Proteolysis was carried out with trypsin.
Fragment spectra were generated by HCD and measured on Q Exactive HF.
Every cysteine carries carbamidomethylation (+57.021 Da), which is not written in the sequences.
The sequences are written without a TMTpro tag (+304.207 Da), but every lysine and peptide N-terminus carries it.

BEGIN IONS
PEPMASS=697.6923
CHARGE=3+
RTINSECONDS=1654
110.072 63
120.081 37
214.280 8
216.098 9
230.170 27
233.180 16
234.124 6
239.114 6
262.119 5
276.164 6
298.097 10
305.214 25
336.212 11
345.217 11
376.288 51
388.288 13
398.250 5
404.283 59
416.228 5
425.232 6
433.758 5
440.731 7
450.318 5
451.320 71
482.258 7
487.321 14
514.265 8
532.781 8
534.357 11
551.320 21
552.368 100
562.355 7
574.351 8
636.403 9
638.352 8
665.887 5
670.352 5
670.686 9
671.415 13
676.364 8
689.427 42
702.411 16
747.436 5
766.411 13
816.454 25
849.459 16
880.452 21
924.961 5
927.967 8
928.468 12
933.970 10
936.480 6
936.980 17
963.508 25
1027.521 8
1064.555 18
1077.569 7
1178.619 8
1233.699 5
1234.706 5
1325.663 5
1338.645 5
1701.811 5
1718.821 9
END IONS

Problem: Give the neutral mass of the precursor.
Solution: Computed: 2090.055 Da. Method: (m/z − 1.00728) × 3.

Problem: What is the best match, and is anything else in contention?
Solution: VM(+15.99)SQNFTNCHTK, probability 0.99

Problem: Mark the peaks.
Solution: 451.320 y1; 552.368 y2; 689.427 y3; 345.217 y3 2+; 849.459 y4; 425.232 y4 2+; 963.508 y5; 482.258 y5 2+; 1064.555 y6; 532.781 y6 2+; 1325.663 y8; 404.283 b1; 551.320 b2; 638.352 b3; 766.411 b4; 880.452 b5; 1027.521 b6; 534.357 y2-H2O; 671.415 y3-H2O; 336.212 y3-H2O 2+; 416.228 y4-H2O 2+; 487.321 b2-CH4SO; 574.351 b3-CH4SO; 702.411 b4-CH4SO; 816.454 b5-CH4SO; 1178.619 b8-CH4SO; 1338.645 b9-CH4SO; 376.288 a1; 676.364 precursor-CH4SO 3+; 216.098 internal SQ; 234.124 internal NF-CO; 239.114 internal HT; 262.119 internal NF; 298.097 internal CH; 110.072 imm. H; 120.081 imm. F; 305.214 tag ion

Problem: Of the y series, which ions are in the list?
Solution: y1, y2, y3, y4, y5, y6 and y8.

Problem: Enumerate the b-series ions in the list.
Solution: b1, b2, b3, b4, b5 and b6.